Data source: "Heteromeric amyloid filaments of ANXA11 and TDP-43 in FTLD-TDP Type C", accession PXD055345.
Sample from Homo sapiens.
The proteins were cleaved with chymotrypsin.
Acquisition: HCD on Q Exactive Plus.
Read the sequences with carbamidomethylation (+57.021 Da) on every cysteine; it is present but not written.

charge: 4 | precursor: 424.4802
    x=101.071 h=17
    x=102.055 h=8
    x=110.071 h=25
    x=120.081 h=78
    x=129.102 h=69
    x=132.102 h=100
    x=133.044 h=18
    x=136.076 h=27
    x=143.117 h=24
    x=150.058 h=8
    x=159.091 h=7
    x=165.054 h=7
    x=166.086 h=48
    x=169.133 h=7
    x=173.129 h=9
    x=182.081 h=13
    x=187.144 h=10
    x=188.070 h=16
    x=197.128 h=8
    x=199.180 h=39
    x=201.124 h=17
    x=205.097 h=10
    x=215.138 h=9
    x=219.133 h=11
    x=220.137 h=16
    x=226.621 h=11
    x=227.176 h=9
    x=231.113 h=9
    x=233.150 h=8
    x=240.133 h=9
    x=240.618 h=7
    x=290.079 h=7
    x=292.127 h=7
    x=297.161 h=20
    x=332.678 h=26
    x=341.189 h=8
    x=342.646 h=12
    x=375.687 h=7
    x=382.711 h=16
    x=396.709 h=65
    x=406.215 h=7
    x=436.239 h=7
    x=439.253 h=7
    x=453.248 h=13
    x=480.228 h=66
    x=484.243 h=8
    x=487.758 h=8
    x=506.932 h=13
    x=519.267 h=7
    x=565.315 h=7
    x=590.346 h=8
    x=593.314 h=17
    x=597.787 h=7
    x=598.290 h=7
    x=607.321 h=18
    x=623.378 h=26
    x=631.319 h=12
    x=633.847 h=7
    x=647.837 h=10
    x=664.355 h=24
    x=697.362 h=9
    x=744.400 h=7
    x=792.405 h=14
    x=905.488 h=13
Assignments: 132.102 is y1 +L | 480.228 is b4 | 240.618 is b4^2+ | 593.314 is b5 +I | 297.161 is b5^2+ | 664.355 is b6 +A | 332.678 is b6^2+ | 792.405 is b7 +Q | 396.709 is b7^2+ | 905.488 is b8 +L | 453.248 is b8^2+ | 597.787 is b10^2+ +CE | 697.362 is b12^2+ +KA | 484.243 is b13^3+ +G | 227.176 is y2-H2O | 565.315 is a5 | 101.071 is immonium Q | 102.055 is immonium E | 110.071 is immonium H | 133.044 is immonium C(cam) | 598.290 is b10^2+ M+1
Proposed sequence: DRAHIAQLCEKAGLL
Certainty: very strong, 99%
PTMs: only the fixed ones
Elemental formula: C72H123N23O22S
Calculated monoisotopic mass: 1693.8934 Da
Bonds covered: 9 of 14
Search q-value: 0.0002
Stretches of unproven order: D1-H4, C9-E10, K11-A12